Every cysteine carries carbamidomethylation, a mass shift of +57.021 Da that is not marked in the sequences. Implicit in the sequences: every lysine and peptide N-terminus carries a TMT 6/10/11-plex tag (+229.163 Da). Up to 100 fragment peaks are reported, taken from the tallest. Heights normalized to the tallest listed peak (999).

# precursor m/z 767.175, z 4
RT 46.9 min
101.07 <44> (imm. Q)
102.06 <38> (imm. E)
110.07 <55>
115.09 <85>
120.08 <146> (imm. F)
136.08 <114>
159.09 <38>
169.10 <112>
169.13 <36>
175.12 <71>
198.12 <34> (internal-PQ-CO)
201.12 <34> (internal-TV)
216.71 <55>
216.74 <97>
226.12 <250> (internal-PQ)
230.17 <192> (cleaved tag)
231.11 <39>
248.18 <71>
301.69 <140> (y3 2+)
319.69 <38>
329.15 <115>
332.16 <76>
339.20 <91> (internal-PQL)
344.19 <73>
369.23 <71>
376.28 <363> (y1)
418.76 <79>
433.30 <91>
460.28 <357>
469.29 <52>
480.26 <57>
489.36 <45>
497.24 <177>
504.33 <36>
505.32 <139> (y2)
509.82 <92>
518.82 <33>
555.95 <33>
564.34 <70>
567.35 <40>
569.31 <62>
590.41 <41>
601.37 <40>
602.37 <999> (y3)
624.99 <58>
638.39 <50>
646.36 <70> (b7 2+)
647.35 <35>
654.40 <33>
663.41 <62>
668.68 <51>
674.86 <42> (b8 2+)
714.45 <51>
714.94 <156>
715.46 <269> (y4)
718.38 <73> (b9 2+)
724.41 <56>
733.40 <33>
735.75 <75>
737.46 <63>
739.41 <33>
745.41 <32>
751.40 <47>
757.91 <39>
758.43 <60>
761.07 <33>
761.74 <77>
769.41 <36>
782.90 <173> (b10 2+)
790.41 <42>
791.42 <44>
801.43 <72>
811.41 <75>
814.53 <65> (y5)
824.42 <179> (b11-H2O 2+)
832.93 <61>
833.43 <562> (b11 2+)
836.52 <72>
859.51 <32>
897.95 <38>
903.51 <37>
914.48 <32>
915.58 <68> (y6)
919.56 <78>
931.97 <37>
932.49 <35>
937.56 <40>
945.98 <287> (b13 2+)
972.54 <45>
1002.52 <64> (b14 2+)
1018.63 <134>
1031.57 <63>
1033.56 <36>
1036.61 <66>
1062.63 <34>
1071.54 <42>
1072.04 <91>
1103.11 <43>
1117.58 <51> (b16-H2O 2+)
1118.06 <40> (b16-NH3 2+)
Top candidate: KIEEAM[Oxidation]DGSETPQLFTVLPEK
Reliability: very strong, 99%
Elemental formula: C128[13C]12H228N27[15N]3O43S; Bonds covered: 13 of 20; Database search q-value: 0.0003; Neutral mass: 3064.671 Da; Residues whose order the peaks leave open: K1-D7, P12-Q13

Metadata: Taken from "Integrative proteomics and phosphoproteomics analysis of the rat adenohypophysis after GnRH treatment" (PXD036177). Derived from Rattus norvegicus. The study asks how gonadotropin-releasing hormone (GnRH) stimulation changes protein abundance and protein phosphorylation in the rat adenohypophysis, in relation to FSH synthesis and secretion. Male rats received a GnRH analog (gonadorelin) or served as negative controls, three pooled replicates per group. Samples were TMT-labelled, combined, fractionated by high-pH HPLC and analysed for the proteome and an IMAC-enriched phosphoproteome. Experimental condition: material: adenohypophysis; multiplexed conditions: negative control and GnRH (gonadorelin) treated. The peptides result from digestion with trypsin. Fragmentation was carried out by HCD, with Q Exactive HF as the instrument.